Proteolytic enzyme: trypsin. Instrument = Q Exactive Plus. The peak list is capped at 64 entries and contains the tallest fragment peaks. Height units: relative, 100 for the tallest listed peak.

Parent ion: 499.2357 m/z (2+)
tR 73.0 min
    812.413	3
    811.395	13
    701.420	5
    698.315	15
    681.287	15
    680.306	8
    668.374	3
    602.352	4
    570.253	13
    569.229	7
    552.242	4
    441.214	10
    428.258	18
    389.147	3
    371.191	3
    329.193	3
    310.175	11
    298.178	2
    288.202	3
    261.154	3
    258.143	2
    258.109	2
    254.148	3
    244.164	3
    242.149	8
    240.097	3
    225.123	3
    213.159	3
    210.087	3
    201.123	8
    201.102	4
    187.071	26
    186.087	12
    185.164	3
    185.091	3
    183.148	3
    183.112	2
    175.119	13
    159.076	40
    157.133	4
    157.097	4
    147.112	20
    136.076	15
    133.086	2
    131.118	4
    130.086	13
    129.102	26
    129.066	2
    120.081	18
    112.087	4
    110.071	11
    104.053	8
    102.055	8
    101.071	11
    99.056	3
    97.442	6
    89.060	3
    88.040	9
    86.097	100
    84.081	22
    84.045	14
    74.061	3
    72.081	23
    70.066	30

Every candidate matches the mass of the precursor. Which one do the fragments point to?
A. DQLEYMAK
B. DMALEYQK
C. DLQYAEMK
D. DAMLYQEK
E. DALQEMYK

E fits best. The counts of b and y ions that match are 1 for A, 1 for B, 1 for C, 3 for D and 7 for E.

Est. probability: 0.99
Ions assigned: 147.112 -> y1; 310.175 -> y2; 441.214 -> y3; 570.253 -> y4; 698.315 -> y5; 811.395 -> y6; 187.071 -> b2; 129.102 -> y1-H2O; 130.086 -> y1-NH3; 552.242 -> y4-H2O; 680.306 -> y5-H2O; 681.287 -> y5-NH3; 88.040 -> a1; 159.076 -> a2; 240.097 -> int QE-H2O; 242.149 -> int LQ; 258.109 -> int QE; 371.191 -> int LQE; 389.147 -> int QEM; 84.045 -> imm. E-H2O; 84.081 -> imm. K-NH3; 86.097 -> imm. L/I; 101.071 -> imm. Q; 102.055 -> imm. E; 104.053 -> imm. M; 136.076 -> imm. Y